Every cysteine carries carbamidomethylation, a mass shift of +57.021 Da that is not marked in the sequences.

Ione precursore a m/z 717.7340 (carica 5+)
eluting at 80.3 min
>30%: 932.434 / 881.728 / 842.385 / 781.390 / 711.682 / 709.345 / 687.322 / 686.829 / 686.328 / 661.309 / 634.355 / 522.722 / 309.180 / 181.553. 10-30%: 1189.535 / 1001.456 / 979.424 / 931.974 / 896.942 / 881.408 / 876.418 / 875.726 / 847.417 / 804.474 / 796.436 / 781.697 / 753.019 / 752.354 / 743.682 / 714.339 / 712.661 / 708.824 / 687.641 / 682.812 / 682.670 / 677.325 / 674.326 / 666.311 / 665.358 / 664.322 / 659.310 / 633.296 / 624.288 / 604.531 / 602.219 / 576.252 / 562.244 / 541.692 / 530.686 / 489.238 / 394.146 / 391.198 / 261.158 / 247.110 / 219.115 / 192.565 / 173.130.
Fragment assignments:
| m/z | ion |
|---|---|
| 634.355 | y5 |
| 686.829 | b12++ 13C |
| 686.328 | b12++ |
| 781.390 | y6 |
| 1001.456 | y8 |
| 261.158 | y2 |
| 677.325 | b12-H2O++ |
| 752.354 | b20+++ |
| 714.339 | precursor-NH3^5 |
| 391.198 | y6++ |
Best match: VPHDPVALEEHFRDDDEGPVSNQGYM(ox)PYLNK [60%]; alternatively something unlisted [40%]
Observed mass: 3583.634 Da

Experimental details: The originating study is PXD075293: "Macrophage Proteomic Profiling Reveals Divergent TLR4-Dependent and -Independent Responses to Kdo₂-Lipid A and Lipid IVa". Sample species: Mus musculus. Urea lysis, TCEP reduction, iodoacetamide alkylation, overnight trypsin digestion, C18 ZipTip desalting; nano-LC C18 50 cm column, 190 min gradient, Orbitrap Fusion Eclipse, positive mode, data-dependent HCD, label-free. The sample: strain: immortalized bone-marrow-derived macrophages (iBMDM); material: cells; genotype: wild type; treatment: Pam3CSK4 priming then transfected Kdo2-lipid A (double stimulation); time: 6 h priming then 24 h transfection. Proteins were cut into peptides with trypsin. How were the ions fragmented? By HCD.